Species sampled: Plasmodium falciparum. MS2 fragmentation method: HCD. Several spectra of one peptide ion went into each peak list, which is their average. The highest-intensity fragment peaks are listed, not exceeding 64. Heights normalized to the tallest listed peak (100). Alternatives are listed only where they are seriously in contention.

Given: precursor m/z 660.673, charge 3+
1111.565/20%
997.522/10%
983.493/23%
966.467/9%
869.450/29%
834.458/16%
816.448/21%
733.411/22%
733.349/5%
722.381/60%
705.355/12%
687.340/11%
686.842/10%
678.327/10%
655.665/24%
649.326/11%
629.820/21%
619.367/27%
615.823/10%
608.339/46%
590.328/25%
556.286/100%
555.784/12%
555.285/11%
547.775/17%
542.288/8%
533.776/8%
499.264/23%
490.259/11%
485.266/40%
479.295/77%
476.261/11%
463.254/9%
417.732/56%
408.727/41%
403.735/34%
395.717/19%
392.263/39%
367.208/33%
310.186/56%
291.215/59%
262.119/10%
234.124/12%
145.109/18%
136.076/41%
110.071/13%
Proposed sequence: [iTRAQ4plex]-K[iTRAQ4plex]SDNTYNFNESTK[iTRAQ4plex] (very high)
Modified residues: an iTRAQ 4-plex tag on the N-terminus, an iTRAQ 4-plex tag on K1 and an iTRAQ 4-plex tag on K13
Chemical formula: C77[13C]9H134N21[15N]3O29
Calculated mass: 1978.9962 Da
Intensity explained: 82%
Labelled peaks: {"136.08": "imm Y", "145.11": "whole tag", "234.12": "NF-CO internal", "262.12": "NF internal", "291.22": "y1", "310.19": "b3++", "367.21": "b4++", "392.26": "y2", "408.73": "b5-H2O++", "417.73": "b5++", "479.30": "y3", "490.26": "b6-H2O++", "499.26": "b6++", "547.78": "b7-NH3++", "556.29": "b7++", "590.33": "y4-H2O", "608.34": "y4", "619.37": "b3", "629.82": "b8++", "678.33": "b9-NH3++", "686.84": "b9++", "687.34": "b9++ 13C", "705.36": "y5-NH3", "722.38": "y5", "733.41": "b4", "816.45": "b5-H2O", "834.46": "b5", "869.45": "y6", "966.47": "y7-NH3", "983.49": "y7", "997.52": "b6", "1111.57": "b7"}